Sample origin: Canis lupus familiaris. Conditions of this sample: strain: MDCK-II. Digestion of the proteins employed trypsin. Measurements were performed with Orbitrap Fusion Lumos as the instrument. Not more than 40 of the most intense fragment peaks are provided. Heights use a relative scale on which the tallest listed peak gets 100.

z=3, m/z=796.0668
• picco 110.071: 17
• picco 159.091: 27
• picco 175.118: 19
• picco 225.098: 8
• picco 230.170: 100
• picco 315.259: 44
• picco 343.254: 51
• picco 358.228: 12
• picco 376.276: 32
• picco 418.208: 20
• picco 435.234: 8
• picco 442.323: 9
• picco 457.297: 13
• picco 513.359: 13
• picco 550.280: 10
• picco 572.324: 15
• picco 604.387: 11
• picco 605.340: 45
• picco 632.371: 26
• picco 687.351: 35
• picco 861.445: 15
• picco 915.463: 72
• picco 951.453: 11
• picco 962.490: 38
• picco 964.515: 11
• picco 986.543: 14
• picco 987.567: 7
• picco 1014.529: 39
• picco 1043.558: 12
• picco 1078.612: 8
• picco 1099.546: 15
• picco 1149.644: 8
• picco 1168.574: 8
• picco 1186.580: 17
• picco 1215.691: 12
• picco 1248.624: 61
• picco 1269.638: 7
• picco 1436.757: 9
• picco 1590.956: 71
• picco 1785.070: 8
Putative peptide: [TMT6plex]-QVDDLDVWSHTNDTIGSVR - 0.99
PTMs: a TMT 6/10/11-plex tag on the N-terminus
Molecular formula: C99[13C]4H161N28[15N]O36
Calculated mass: 2385.1764 Da
Precursor mass error: +0.9 ppm
Share of listed intensity explained: 51%
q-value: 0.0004
Protein's organism: Canis lupus
Ions assigned: 230.170: intact tag; 915.463: b6; 1014.529: b7; 962.490: y9; 687.351: b4; 159.091: immonium W; 632.371: y6; 175.118: y1; 110.071: immonium H; 1186.580: y11; 1099.546: y10; 572.324: b3; 861.445: y8; 457.297: b2; 358.228: b1; 550.280: y10(2+); 225.098: internal SH; 1168.574: y11-18; 1269.638: b9-18